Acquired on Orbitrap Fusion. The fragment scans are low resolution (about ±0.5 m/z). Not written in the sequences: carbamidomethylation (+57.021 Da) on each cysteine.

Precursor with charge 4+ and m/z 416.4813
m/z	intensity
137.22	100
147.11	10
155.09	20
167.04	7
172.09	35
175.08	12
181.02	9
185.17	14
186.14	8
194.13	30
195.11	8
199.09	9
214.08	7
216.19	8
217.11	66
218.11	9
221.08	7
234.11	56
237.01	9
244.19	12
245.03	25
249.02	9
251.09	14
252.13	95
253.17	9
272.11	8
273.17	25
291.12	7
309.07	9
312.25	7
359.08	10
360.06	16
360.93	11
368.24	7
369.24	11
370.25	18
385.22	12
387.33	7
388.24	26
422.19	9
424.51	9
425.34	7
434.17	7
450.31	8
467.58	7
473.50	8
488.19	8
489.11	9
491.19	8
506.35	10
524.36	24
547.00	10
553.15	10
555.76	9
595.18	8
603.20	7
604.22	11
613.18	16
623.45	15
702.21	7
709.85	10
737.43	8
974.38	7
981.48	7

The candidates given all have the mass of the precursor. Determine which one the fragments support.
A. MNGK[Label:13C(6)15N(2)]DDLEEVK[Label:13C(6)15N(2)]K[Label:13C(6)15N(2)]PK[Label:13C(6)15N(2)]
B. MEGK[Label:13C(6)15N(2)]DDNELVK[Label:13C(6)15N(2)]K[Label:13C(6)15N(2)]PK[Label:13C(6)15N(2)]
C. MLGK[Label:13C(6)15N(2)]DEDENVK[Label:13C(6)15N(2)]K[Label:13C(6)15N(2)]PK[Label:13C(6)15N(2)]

Answer: C
Series b and y, matched ions: 14 for A, 10 for B and 19 for C.

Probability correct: 0.99
Peak labels:
m/z 155.09: y1+
m/z 252.13: y2+
m/z 388.24: y3+
m/z 524.36: y4+
m/z 623.45: y5+
m/z 312.25: y5++
m/z 737.43: y6+
m/z 369.24: y6++
m/z 981.48: y8+
m/z 491.19: y8++
m/z 555.76: y9++
m/z 613.18: y10++
m/z 709.85: y12++
m/z 245.03: b2+
m/z 553.15: b5+
m/z 137.22: y1-H2O+
m/z 234.11: y2-H2O+
m/z 370.25: y3-H2O+
m/z 506.35: y4-H2O+
m/z 217.11: a2+